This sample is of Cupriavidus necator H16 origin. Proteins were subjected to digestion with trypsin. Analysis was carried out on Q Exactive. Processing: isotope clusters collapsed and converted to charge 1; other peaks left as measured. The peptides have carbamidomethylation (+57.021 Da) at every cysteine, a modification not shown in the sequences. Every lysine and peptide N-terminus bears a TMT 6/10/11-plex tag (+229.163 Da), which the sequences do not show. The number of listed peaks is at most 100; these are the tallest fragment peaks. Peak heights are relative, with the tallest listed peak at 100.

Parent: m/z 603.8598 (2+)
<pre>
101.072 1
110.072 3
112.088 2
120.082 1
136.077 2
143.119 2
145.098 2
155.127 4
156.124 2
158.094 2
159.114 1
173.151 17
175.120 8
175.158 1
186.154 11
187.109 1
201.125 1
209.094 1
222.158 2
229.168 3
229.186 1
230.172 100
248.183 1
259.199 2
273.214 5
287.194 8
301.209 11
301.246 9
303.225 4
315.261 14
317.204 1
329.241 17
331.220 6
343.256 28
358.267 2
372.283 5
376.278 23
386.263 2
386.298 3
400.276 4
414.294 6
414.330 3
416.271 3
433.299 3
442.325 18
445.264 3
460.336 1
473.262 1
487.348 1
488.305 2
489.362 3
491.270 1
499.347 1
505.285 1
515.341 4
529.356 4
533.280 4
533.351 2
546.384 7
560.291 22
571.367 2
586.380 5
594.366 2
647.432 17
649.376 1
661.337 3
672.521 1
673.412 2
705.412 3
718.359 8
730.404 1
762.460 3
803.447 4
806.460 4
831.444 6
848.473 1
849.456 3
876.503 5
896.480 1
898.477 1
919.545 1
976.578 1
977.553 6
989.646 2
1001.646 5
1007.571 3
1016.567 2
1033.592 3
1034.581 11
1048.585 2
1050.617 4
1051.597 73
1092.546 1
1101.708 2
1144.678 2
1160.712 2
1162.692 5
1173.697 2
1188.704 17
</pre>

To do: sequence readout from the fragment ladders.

Neutral mass 1205.705 Da (precursor m/z 603.8598, 2+).

y ions, from the C-terminus, starting at water plus a proton (19.018):
y1 376.278: +357.260 = K(+229.16)
y2 489.362: +113.084 = L/I
y3 546.384: +57.022 = G
y4 647.432: +101.048 = T
y5 762.460: +115.028 = D
y6 876.503: +114.043 = N
Final y -> MH+: 330.21 = T with the terminal +229.16

b ladder as read from the N-terminus, with a proton (1.007) as the base:
b1 331.220: +330.213 = T with the terminal +229.16
b2 445.264: +114.044 = N
b3 560.291: +115.027 = D
b4 661.337: +101.046 = T
b5 718.359: +57.022 = G
b6 831.444: +113.085 = L/I
MH+ minus water minus the last b ion: 357.26 = K(+229.16)

matched_peptide = TNDTGIK; calculated_mass = 1205.702 Da. The masses do not tell L from I, so that choice is not read from the ladders.

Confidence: almost certain
Fragment matches: [(230.172, "cleaved tag"), (303.225, "a1"), (331.220, "b1"), (358.267, "y1-H2O"), (376.278, "y1"), (445.264, "b2"), (489.362, "y2"), (529.356, "y3-NH3"), (546.384, "y3"), (560.291, "b3"), (647.432, "y4"), (661.337, "b4"), (718.359, "b5"), (762.460, "y5"), (803.447, "a6"), (831.444, "b6"), (876.503, "y6")]